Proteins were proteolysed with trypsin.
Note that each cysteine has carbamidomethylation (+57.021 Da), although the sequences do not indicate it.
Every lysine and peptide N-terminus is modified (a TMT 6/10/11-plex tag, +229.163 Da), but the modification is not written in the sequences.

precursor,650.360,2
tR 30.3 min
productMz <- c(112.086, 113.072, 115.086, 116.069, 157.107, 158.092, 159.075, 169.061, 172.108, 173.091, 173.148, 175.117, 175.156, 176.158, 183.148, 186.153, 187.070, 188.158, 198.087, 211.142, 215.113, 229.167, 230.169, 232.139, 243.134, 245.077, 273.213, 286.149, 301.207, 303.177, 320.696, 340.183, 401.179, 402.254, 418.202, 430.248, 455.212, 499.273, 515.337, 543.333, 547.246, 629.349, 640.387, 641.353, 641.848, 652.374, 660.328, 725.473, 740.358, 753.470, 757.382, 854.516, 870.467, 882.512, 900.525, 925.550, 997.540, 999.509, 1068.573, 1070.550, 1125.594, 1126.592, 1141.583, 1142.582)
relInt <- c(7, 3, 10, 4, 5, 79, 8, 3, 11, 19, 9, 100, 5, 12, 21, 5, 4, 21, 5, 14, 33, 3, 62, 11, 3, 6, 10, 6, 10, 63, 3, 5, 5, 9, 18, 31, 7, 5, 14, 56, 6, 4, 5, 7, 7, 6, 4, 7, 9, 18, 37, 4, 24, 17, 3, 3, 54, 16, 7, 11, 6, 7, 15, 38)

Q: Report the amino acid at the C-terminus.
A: Arginine, i.e. R.

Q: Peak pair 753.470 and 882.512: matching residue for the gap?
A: Delta = 129.042; match: glutamate (E) (residue mass 129.043).

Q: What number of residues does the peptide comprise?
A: Peptide length = 10 residues.

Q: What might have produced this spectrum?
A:
1) AELPLEDAGR [99%]

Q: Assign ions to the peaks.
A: 175.12 [y1], 232.14 [y2], 303.18 [y3], 418.20 [y4], 547.25 [y5], 660.33 [y6], 757.38 [y7], 870.47 [y8], 999.51 [y9], 301.21 [b1], 430.25 [b2], 543.33 [b3], 640.39 [b4], 753.47 [b5], 882.51 [b6], 997.54 [b7], 1068.57 [b8], 1125.59 [b9], 157.11 [y1-H2O], 158.09 [y1-NH3], 215.11 [y2-NH3], 286.15 [y3-NH3], 401.18 [y4-NH3], 740.36 [y7-NH3], 273.21 [a1], 402.25 [a2], 515.34 [a3], 725.47 [a5], 854.52 [a6], 641.35 [precursor-H2O++], 641.85 [precursor-NH3++], 159.08 [internal DA-CO], 183.15 [internal LP-CO], 187.07 [internal DA], 211.14 [internal LP], 243.13 [internal EL], 245.08 [internal ED], 340.18 [internal ELP], 455.21 [internal PLED], 112.09 [immonium R-NH3], 230.17 [whole tag], 1126.59 [b9 iso1]

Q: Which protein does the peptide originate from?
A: Calcium-transporting ATPase (HaLaN_17771, A0A699ZHK4, Haematococcus lacustris), residues 69 to 78.

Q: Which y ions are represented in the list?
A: y1, y2, y3, y4, y5, y6, y7, y8 and y9.